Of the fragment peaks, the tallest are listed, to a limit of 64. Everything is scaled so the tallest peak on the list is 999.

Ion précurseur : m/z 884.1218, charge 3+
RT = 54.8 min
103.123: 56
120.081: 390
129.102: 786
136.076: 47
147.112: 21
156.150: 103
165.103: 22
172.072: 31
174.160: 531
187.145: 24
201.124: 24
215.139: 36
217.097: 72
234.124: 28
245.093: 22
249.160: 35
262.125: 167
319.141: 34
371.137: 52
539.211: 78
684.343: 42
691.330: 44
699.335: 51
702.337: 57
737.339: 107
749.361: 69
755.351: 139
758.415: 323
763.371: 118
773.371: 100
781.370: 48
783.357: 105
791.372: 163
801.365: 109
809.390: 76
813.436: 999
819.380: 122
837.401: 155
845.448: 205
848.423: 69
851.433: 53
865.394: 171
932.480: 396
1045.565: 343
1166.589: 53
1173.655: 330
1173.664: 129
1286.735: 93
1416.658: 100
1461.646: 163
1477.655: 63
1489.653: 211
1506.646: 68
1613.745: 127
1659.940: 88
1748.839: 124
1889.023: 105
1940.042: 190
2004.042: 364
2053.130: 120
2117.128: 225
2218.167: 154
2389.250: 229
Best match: FNGNTLDNDIM(ox)LIKLSSPATLNSR
Conf.: very strong
Elemental formula: C113H188N32O39S
Monoisotopic mass: 2649.3432 Da
Neutral mass: 2649.344 Da
Order not shown by the fragments: F1-G3, N8-D9, I10-L12, P18-R24
Annotation: 120.081: imm. F | 234.124: a2+ | 245.093: b2-NH3+ | 319.141: b3+ | 758.415: y7+ | 845.448: y8+ | 851.433: b15-NH3++ | 932.480: y9+ | 1045.565: y10+ | 1173.655: y11+ | 1286.735: y12+ | 1659.940: y15+ | 1889.023: y17+ | 1940.042: y18-CH4SO+ | 2004.042: y18+ | 2053.130: y19-CH4SO+ | 2117.128: y19+ | 2218.167: y20+

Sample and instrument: For digestion, trypsin was used.